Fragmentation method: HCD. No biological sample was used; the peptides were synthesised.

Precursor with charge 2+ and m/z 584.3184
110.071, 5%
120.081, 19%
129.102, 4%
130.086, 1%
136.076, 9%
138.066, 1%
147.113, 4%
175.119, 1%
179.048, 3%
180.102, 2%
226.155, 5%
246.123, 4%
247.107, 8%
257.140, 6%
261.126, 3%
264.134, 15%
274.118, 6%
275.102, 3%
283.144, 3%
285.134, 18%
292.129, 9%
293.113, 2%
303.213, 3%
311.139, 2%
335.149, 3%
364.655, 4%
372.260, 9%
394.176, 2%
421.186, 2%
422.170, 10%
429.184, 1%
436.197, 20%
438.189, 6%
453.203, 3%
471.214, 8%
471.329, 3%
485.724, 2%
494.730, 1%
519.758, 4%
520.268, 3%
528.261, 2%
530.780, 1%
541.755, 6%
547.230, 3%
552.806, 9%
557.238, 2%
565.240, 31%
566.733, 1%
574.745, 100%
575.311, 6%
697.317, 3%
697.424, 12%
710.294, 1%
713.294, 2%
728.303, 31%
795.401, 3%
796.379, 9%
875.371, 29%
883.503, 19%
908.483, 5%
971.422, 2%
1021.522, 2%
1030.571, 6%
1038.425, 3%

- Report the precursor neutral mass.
  1166.622 Da, where the mass equals 2 times (m/z − 1.00728).

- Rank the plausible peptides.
  HFWPEVPKK
Estimated probability: 99%

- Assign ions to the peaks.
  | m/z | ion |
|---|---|
| 110.071 | Imm-H |
| 120.081 | Imm-F |
| 129.102 | y1-H2O |
| 130.086 | y1-NH3 |
| 147.113 | y1 |
| 257.140 | a2 |
| 285.134 | b2 |
| 372.260 | y3 |
| 453.203 | b3-H2O |
| 471.214 | b3 |
| 471.329 | y4 |
| 575.311 | precursor-H2O^2 |
| 697.424 | y6 |
| 796.379 | b6 |
| 883.503 | y7 |
| 1021.522 | b8 |
| 1030.571 | y8 |